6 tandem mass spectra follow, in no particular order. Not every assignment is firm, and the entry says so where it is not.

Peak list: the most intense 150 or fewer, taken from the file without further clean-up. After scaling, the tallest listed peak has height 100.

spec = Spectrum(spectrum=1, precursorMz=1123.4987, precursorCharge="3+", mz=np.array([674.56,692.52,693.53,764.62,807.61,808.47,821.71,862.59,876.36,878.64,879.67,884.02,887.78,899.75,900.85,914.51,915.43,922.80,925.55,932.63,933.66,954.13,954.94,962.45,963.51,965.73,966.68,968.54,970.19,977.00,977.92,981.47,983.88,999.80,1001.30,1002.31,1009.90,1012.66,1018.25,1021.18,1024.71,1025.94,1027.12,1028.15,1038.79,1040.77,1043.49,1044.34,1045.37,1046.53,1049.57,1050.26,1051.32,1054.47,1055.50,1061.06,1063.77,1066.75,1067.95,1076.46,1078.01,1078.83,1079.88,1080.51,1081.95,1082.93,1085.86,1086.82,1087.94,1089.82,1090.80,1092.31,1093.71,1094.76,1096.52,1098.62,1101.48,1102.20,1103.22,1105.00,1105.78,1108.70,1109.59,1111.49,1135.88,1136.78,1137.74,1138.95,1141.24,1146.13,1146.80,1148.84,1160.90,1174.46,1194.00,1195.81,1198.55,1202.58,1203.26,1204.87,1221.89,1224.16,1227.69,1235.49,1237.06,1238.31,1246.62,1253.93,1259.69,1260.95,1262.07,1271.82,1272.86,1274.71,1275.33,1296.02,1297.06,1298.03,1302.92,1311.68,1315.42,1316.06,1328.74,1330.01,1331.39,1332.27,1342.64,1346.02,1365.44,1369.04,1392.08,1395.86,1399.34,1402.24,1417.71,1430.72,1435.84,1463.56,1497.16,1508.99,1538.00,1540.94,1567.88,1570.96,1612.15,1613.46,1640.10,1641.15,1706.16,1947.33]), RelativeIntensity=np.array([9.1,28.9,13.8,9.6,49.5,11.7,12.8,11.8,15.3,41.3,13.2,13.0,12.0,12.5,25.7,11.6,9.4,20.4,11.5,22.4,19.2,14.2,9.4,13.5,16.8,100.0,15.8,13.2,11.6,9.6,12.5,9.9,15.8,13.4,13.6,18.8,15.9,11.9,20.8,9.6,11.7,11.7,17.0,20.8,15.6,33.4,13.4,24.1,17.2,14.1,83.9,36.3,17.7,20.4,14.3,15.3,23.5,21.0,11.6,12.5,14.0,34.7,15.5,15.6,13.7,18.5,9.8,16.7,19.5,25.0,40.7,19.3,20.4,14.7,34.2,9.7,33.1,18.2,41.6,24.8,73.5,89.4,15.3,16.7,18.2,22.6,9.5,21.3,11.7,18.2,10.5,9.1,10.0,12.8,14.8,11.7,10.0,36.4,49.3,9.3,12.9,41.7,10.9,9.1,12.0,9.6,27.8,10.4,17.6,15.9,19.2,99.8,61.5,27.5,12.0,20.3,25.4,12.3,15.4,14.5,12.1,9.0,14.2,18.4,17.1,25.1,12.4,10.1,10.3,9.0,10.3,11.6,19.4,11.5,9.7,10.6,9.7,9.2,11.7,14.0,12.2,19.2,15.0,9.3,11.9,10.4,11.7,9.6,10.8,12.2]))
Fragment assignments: 674.56 [y6-18] | 692.52 [y6] | 693.53 [y6 isotope] | 807.61 [y7] | 808.47 [y7 isotope] | 878.64 [y8] | 879.67 [y8 isotope] | 965.73 [y9] | 966.68 [y9 isotope] | 1001.30 [y19^2] | 1040.77 [y20-18^2] | 1049.57 [y20^2] | 1078.83 [y10] | 1079.88 [y10 isotope] | 1108.70 [b11] | 1109.59 [b11 isotope] | 1146.13 [b22^2] | 1195.81 [y22^2] | 1202.58 [b23^2] | 1224.16 [y23^2] | 1271.82 [b12] | 1272.86 [b12 isotope] | 1274.71 [y24^2] | 1331.39 [y25^2] | 1540.94 [b15]
Match: SGESPSYLTGEYPGDYGWDTAGLSADPETFAK
Estimated probability: 90%
Chemical formula: C150H210N34O55 | Residues whose order the peaks leave open: S1-Y7, G14-D15, Y16-G22, P27-K32

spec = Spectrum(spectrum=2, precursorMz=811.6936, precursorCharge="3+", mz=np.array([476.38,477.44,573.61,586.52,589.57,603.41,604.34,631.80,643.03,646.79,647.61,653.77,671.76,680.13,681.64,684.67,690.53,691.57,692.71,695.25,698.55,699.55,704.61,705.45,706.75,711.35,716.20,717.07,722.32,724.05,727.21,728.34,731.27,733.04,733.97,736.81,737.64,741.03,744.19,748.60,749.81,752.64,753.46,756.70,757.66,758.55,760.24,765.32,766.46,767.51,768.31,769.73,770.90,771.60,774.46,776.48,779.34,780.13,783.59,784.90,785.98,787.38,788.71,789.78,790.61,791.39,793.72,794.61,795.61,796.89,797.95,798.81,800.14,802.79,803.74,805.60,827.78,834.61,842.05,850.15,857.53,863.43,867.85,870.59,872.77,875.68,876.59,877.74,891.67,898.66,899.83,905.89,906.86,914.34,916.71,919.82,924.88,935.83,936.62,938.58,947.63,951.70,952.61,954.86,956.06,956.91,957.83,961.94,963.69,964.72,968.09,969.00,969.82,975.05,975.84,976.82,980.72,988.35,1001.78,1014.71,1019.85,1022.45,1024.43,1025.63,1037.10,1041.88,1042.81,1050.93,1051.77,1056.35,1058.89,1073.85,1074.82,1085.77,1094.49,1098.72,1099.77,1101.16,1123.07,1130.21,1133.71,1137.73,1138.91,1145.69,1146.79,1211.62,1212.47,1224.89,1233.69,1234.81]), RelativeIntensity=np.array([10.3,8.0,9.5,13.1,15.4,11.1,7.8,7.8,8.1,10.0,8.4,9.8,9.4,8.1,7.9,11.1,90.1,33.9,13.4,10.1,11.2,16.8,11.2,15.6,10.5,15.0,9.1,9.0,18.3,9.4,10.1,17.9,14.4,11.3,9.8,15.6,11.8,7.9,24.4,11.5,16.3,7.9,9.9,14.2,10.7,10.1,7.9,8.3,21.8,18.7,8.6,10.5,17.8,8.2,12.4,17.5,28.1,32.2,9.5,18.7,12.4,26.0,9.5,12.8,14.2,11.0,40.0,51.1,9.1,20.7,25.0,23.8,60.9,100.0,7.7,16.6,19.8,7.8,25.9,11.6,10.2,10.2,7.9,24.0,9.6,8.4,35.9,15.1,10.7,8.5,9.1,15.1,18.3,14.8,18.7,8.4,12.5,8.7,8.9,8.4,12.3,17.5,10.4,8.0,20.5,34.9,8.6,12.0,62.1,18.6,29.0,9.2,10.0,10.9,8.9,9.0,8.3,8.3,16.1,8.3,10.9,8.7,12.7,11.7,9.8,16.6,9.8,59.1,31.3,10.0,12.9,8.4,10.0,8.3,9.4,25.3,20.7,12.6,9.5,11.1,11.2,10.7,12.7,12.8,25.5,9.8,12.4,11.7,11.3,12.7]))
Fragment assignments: 603.41 [b6] | 690.53 [y6] | 691.57 [y6 isotope] | 766.46 [b7] | 805.60 [y7] | 834.61 [y16^2] | 876.59 [y8] | 877.74 [y8 isotope] | 963.69 [y9] | 964.72 [y9 isotope] | 1050.93 [y20^2] | 1133.71 [y11]
Match: GEFPGDYGW(kyn)DTAGLSADPEAFAR
Estimated probability: 35%

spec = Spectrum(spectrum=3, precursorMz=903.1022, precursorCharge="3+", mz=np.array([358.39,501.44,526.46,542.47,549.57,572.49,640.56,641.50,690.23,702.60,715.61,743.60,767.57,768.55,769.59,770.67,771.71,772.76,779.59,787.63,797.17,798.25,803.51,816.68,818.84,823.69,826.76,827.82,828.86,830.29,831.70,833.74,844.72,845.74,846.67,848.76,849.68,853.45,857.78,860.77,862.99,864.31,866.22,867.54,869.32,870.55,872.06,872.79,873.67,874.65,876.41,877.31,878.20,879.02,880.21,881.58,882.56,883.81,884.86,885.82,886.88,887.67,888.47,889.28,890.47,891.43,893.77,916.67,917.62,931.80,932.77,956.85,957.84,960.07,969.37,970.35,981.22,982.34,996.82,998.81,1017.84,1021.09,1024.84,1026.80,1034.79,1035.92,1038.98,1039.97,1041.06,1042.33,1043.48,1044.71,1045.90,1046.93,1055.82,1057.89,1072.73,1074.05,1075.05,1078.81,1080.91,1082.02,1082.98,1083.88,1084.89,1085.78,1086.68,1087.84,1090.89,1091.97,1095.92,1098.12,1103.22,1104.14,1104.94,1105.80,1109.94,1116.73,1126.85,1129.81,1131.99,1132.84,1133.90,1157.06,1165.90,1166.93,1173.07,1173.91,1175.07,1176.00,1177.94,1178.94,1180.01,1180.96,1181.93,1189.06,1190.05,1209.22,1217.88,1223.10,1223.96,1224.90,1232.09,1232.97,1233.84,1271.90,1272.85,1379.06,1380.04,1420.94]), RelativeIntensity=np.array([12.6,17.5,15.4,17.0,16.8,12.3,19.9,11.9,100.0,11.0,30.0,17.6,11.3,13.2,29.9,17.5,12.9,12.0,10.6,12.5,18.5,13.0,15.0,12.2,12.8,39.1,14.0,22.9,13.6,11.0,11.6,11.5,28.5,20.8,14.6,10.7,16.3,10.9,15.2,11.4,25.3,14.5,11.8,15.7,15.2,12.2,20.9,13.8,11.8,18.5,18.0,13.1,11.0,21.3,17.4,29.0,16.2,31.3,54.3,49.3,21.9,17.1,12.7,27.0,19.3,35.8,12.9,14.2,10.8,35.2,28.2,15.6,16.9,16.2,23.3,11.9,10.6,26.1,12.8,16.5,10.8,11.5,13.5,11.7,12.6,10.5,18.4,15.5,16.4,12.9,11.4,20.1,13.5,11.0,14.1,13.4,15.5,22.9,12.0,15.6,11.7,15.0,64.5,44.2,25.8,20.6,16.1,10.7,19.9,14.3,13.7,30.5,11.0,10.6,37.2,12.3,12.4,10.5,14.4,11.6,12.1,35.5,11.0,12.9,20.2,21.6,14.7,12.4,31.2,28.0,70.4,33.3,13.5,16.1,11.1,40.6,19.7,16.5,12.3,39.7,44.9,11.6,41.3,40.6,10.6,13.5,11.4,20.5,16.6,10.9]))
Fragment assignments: 767.57 [b14^2] | 883.81 [y15^2] | 931.80 [y16^2] | 1082.98 [y19^2] | 1132.84 [y20^2] | 1175.07 [b21^2] | 1189.06 [y21^2] | 1223.10 [b22-18^2] | 1232.09 [b22^2]
Match: AEEIVSNTPNAYMLQ(deam)QFENPANPK selected as M+1
Estimated probability: 55%
Lower-ranked matches: AEEIVSNTPNAYMLQQ(deam)FENPANPK selected as M+1, probability 20%; AEEIVSNTPN(deam)AYMLQQFENPANPK selected as M+1, probability 10%

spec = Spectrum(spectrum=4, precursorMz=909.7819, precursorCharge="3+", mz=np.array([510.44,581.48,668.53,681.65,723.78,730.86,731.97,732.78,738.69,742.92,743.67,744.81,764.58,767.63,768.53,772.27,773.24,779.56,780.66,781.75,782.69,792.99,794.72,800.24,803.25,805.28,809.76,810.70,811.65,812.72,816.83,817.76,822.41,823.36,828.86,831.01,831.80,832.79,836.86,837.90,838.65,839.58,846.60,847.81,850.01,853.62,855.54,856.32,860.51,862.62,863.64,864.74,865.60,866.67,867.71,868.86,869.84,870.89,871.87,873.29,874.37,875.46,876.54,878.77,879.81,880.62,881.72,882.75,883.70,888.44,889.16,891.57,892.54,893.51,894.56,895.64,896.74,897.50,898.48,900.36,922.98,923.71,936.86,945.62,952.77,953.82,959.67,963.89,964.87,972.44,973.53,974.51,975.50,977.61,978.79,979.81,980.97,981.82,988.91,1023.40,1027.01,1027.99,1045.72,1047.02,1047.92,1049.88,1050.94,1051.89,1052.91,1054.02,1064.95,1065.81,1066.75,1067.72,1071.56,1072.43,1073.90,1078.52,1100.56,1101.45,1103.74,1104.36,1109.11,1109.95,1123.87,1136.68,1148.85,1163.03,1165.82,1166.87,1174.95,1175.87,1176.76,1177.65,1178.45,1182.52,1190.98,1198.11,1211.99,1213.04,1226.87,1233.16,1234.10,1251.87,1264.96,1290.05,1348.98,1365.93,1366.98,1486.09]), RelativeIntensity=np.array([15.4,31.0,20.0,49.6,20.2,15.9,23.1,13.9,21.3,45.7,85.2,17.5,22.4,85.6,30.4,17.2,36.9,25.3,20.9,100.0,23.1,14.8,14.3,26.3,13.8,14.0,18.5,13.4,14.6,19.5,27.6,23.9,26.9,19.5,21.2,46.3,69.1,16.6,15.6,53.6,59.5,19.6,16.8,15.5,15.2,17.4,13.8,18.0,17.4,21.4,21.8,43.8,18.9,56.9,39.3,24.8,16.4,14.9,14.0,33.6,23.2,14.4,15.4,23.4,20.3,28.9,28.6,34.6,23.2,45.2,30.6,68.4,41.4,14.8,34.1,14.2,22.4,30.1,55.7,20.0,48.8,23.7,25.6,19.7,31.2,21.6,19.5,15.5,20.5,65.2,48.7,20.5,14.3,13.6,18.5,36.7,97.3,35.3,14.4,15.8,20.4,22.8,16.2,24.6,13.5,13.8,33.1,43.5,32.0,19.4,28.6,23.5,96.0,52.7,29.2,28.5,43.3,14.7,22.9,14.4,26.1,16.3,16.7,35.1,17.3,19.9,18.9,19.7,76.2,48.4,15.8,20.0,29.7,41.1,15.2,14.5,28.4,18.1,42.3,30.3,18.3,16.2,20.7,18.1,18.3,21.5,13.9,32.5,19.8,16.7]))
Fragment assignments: 510.44 [y4] | 581.48 [y5] | 767.63 [y6] | 768.53 [y6 isotope] | 781.75 [b14^2] | 831.01 [b15^2] | 838.65 [y7] | 839.58 [y7 isotope] | 945.62 [b17^2] | 952.77 [y8] | 953.82 [y8 isotope] | 1109.95 [b20^2] | 1136.68 [b10] | 1226.87 [b22^2] | 1251.87 [b11] | 1365.93 [b12] | 1366.98 [b12 isotope]
Match: GPLENLFDHLDNPVVN(deam)NAWAYATR
Estimated probability: 50%
Lower-ranked matches: GPLENLFDHLDNPVVNN(deam)AWAYATR, probability 20%; GPLENLFDHLDN(deam)PVVNNAWAYATR, probability 10%; GPLEN(deam)LFDHLDNPVVNNAWAYATR, probability 5%

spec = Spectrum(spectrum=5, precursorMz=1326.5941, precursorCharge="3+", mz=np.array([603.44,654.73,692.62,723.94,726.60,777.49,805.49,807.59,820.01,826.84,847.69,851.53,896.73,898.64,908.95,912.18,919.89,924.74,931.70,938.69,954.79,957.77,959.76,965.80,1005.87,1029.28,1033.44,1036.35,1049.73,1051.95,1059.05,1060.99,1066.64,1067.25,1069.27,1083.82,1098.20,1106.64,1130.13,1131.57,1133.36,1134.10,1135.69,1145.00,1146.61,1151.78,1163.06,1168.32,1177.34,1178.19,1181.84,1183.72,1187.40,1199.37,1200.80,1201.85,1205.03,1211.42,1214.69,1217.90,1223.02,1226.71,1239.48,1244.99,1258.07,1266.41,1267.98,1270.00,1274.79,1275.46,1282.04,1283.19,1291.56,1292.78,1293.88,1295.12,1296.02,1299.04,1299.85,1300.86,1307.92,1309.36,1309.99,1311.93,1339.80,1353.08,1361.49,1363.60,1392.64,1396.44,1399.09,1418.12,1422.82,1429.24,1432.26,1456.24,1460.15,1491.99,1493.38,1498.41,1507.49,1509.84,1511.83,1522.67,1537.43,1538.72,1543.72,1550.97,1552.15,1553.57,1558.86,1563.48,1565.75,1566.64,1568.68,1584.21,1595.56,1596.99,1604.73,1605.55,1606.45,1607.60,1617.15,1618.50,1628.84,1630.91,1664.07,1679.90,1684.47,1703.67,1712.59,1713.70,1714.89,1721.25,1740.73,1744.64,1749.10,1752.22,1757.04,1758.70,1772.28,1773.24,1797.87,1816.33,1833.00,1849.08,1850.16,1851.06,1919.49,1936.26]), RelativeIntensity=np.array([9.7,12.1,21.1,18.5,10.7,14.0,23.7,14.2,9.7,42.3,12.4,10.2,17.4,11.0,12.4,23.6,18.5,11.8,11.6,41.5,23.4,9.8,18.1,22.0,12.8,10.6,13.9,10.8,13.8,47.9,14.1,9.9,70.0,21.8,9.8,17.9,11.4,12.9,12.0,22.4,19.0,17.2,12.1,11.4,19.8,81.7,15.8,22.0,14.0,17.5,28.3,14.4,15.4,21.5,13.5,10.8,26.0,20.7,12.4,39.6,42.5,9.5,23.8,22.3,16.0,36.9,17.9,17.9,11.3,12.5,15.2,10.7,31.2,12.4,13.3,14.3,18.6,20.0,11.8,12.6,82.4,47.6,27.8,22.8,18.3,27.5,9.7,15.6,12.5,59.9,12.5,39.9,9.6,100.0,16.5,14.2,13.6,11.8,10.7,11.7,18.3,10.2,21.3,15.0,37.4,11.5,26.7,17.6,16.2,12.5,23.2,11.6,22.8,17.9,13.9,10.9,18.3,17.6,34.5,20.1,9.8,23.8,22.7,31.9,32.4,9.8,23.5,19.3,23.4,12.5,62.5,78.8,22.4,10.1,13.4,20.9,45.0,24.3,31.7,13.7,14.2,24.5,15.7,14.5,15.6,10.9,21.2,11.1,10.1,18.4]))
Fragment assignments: 807.59 [y7] | 851.53 [b8] | 1135.69 [y11] | 1307.92 [y13] | 1422.82 [y14] | 1538.72 [b15-18] | 1550.97 [b29^2] | 1628.84 [y30^2] | 1757.04 [b33^2]
Match: YLGPFSGESPSYLTGEYPGDYGW(diox)DTAGLSADPETFAK
Estimated probability: 25%

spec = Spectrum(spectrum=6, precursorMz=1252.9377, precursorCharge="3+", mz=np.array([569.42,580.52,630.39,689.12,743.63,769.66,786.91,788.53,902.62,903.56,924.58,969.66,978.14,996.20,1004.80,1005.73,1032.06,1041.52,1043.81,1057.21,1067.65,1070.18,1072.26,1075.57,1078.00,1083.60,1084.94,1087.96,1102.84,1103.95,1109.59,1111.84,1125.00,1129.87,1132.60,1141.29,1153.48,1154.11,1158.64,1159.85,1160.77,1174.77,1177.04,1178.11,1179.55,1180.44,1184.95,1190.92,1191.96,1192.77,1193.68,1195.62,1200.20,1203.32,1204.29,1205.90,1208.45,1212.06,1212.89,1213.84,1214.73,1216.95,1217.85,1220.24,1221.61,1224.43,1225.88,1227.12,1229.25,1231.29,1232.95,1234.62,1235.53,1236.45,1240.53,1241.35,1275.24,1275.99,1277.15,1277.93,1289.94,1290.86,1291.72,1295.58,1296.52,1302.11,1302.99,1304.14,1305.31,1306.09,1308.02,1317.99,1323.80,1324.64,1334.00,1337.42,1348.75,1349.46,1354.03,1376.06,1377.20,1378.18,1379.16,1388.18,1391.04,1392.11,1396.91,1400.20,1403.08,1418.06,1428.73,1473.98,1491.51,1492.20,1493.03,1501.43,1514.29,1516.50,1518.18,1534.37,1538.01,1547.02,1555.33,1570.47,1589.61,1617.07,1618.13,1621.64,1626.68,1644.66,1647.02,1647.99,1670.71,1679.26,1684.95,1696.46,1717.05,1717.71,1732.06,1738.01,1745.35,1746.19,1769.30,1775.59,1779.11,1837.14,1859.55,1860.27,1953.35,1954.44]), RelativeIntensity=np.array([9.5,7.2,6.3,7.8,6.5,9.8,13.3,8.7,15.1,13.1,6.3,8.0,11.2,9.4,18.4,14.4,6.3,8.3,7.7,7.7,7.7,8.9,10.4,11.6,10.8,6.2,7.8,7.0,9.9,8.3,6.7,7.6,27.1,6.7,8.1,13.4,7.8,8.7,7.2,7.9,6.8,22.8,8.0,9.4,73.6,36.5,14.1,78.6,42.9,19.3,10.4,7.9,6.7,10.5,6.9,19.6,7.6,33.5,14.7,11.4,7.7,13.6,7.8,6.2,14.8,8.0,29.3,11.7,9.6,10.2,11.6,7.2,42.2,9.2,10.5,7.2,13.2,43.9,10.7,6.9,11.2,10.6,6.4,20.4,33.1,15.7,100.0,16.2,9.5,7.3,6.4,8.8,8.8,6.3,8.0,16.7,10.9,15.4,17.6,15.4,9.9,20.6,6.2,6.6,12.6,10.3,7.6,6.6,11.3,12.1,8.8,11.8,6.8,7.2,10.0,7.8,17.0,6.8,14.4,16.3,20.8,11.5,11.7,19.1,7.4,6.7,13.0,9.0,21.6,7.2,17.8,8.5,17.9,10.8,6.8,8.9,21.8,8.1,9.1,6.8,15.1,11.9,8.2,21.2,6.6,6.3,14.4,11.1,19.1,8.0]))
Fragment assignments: 580.52 [b6] | 788.53 [y7] | 1004.80 [y9] | 1005.73 [y9 isotope] | 1190.92 [y10] | 1205.90 [b13] | 1289.94 [y11] | 1290.86 [y11 isotope] | 1376.06 [b15] | 1377.20 [b15 isotope] | 1391.04 [y12] | 1392.11 [y12 isotope] | 1473.98 [y13-18] | 1518.18 [b17] | 1570.47 [b32^2] | 1589.61 [y31^2] | 1647.02 [b18] | 1647.99 [b18 isotope] | 1779.11 [y15]
Match: TPQPGVPAEEAGAAVAAESSTGTWTTVWTDGLTNLDR
Estimated probability: 90%
Chemical formula: C162H250N44O59 | Residues whose order the peaks leave open: T1-V6, P7-A13, A14-V15, S19-G22, T23-T25, T29-D30, G31-L32, T33-R37

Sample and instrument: The origin of the sample is Selaginella moellendorffii. Proteolysis: trypsin. For these measurements the instrument was Orbitrap Fusion Lumos. Expect fragment mass errors of up to 0.5 m/z.